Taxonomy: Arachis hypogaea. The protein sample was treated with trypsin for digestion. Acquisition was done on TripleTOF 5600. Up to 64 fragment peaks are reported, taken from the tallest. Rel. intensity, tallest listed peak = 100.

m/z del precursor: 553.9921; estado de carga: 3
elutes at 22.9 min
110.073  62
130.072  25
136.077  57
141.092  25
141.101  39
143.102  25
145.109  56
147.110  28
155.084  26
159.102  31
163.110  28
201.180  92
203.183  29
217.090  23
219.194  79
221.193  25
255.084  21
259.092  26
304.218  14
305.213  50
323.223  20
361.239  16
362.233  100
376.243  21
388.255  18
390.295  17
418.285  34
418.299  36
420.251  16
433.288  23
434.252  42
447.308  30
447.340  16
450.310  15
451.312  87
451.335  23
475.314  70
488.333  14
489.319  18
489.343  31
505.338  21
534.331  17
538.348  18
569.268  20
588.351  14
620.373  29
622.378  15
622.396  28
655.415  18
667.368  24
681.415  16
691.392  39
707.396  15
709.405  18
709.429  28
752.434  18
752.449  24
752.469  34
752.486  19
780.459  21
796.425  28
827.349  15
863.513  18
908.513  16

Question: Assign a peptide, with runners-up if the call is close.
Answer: [+304.2054]-GLFSAQPGFK[+304.2054]
Reliability: 0.99
Other contenders: n/a

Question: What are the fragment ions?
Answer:
305.21	cleaved tag
362.23	b(1)
451.31	y(1)
475.31	b(2)
622.38	b(3)
655.42	y(3)
709.43	b(4)
752.47	y(4)
780.46	b(5)
908.51	b(6)

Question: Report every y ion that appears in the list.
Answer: y1, y3 and y4.

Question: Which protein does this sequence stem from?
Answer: RRM domain-containing protein (Ahy_B04g068942, A0A444ZB65), residues 234 to 243; the same sequence is also encoded elsewhere (other genes: 1).

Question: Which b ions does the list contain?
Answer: b1, b2, b3, b4, b5 and b6.

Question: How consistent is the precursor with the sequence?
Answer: The mass error is -3.7 ppm, as the calculated m/z is 553.9941.